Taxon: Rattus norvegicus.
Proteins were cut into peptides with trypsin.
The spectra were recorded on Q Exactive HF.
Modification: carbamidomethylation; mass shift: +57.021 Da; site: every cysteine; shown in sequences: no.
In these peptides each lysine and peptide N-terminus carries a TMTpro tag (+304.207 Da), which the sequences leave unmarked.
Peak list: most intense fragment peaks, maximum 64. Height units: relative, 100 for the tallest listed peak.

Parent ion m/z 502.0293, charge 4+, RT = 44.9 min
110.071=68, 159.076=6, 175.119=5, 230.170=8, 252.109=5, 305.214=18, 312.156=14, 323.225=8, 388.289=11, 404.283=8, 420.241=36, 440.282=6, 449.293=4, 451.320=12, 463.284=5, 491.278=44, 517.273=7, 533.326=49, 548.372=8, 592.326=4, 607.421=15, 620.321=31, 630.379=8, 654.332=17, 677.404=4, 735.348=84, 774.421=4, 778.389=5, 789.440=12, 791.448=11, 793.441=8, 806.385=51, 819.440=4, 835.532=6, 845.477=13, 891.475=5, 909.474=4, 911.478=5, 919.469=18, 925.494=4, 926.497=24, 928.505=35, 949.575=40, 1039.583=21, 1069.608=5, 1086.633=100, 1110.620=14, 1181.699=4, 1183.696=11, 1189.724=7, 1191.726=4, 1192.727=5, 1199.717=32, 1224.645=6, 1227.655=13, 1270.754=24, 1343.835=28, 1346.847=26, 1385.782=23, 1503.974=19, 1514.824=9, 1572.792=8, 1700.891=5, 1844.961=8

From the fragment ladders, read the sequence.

Precursor: m/z 502.0293; charge: 4+; neutral mass: 2004.088 Da.

Starting from water plus a proton (19.018), the y series reads from the C-terminus:
y1 451.320: +432.302 = K(+304.21)
y2 607.421: +156.101 = R
y4 835.532: +228.111 = a gap consistent with D + L/I, or E + V, or M + P
y5 949.575: +114.043 = N
y6 1086.633: +137.058 = H
y7 1199.717: +113.084 = L/I
y8 1270.754: +71.037 = A
y9 1385.782: +115.028 = D
y10 1514.824: +129.042 = E
From the final y ion to the whole peptide (MH+): 490.27 = a gap consistent with W, or A + D, or E + G, after taking off the terminal +304.21

b series (read from the N-terminus; start 1.007, a proton):
b1 420.241: +419.234 = D with the terminal +304.21
b2 491.278: +71.037 = A
b3 620.321: +129.043 = E
b4 735.348: +115.027 = D
b5 806.385: +71.037 = A
b6 919.469: +113.084 = L/I

Reading, N- to C-terminus: DAEDALHN<gap 228.111>RK (unresolved stretches are given as masses). L is written for L/I.

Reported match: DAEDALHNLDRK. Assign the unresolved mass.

Gap 228.111 -> LD (228.111)
The whole peptide comes to 2004.089 Da, against 2004.088 measured.

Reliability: 99%
Peaks accounted for:
* 451.320 = y1
* 607.421 = y2
* 835.532 = y4
* 949.575 = y5
* 1086.633 = y6
* 1199.717 = y7
* 1270.754 = y8
* 1385.782 = y9
* 1514.824 = y10
* 793.441 = y11²⁺
* 420.241 = b1
* 491.278 = b2
* 620.321 = b3
* 735.348 = b4
* 806.385 = b5
* 919.469 = b6
* 1069.608 = y6-NH3
* 1181.699 = y7-H2O
* 463.284 = a2
* 592.326 = a3
* 778.389 = a5
* 891.475 = a6
* 252.109 = HN internal
* 110.071 = Imm-H
* 305.214 = tag ion